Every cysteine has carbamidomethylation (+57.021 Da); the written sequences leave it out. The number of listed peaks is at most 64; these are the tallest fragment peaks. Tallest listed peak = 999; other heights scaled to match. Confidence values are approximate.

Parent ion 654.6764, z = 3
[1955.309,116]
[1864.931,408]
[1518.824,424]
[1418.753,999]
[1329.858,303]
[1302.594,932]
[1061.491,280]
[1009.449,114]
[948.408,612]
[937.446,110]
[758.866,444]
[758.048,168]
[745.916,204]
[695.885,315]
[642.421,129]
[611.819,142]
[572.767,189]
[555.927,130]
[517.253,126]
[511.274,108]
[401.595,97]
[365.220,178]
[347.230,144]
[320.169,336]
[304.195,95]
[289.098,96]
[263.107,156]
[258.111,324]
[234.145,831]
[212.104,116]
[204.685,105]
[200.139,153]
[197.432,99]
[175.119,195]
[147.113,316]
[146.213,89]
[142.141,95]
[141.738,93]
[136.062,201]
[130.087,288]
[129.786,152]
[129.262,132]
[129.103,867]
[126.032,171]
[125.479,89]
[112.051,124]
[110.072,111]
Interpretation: RRES[+79.9663]QPNITASPVVISK
Confidence: likely, 75%
Lower-ranked matches: RRESQPNITAS[+79.9663]PVVISK - long shot, 15%
The site of the modification is ambiguous.
Taxon: Exaiptasia diaphana
Precursor neutral mass: 1961.007 Da
Peak identities (first sequence): {"y1": 147.113, "y2": 234.145, "y3": 347.230, "y6": 642.421, "b7": 948.408, "b8": 1061.491, "b13²⁺": 758.866, "y1-H2O": 129.103, "y1-NH3": 130.087, "b4-H3PO4": 511.274, "b5-H3PO4²⁺": 320.169, "b9-H2O²⁺": 572.767, "b11-H2O": 1302.594, "b11-H3PO4²⁺": 611.819, "b13-H3PO4": 1418.753, "internal PN": 212.104}

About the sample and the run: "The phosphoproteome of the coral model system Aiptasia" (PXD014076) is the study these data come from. Sample species: Exaiptasia diaphana. Conditions of this sample: material: whole anemones; extract: TiO2 phosphopeptide enrichment after high pH fractionation. Cleaved with trypsin. Charge deconvolution was applied to those fragments whose charge was readable.